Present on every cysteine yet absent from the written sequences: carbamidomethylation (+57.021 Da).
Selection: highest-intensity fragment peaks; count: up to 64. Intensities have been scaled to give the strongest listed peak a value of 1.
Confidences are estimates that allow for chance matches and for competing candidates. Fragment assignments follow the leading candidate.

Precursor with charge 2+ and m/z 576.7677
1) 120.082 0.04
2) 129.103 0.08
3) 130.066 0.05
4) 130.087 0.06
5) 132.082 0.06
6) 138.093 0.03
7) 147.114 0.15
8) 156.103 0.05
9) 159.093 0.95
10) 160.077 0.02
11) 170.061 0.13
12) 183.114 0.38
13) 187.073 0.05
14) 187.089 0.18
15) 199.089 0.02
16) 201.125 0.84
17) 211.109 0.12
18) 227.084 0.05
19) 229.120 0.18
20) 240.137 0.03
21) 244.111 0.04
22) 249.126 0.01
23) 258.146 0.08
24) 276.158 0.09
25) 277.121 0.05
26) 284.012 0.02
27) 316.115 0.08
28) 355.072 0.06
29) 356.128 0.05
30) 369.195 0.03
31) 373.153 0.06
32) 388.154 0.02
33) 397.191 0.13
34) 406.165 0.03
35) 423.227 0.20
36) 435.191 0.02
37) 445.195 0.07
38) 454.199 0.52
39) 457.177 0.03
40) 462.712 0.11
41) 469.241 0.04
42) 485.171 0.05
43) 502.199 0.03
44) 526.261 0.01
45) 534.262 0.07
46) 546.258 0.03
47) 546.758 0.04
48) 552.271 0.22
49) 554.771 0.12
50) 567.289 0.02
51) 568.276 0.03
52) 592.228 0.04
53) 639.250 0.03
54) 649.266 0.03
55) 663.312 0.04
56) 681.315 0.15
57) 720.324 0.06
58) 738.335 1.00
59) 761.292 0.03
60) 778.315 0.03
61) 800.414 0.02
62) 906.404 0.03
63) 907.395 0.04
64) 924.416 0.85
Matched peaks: y1 +K at 147.114 | y2 +E at 276.158 | y3 +F at 423.227 | y4 +E at 552.271 | y5 +E at 681.315 | y6 +G at 738.335 | y7 +W at 924.416 | y7^2+ at 462.712 | b2 +EV at 229.120 | y1-H2O at 129.103 | y1-NH3 at 130.087 | y2-H2O at 258.146 | y4-H2O at 534.262 | y6-H2O at 720.324 | y7-H2O at 906.404 | y7-NH3 at 907.395 | y7-NH3^2+ at 454.199 | b2-H2O at 211.109 | b3-H2O at 397.191 | a2 at 201.125 | internal-GE at 187.073 | internal-WG at 244.111 | internal-EF-CO at 249.126 | internal-EF at 277.121 | internal-GEE at 316.115 | internal-WGE at 373.153 | internal-EEF-H2O at 388.154 | internal-EEF at 406.165 | internal-WGEE at 502.199 | Imm-F at 120.082 | Imm-W at 159.093
Peptide candidates:
1. EVWGEEFEK (0.99)
Monoisotopic mass: 1151.5135 Da
Mass error: +6.4 ppm
Cleavages seen: 7 of 8
Organism: Homo sapiens
Residues the ladder does not order: E1-V2

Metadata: This one is from Homo sapiens. The technique used to fragment the peptides was HCD.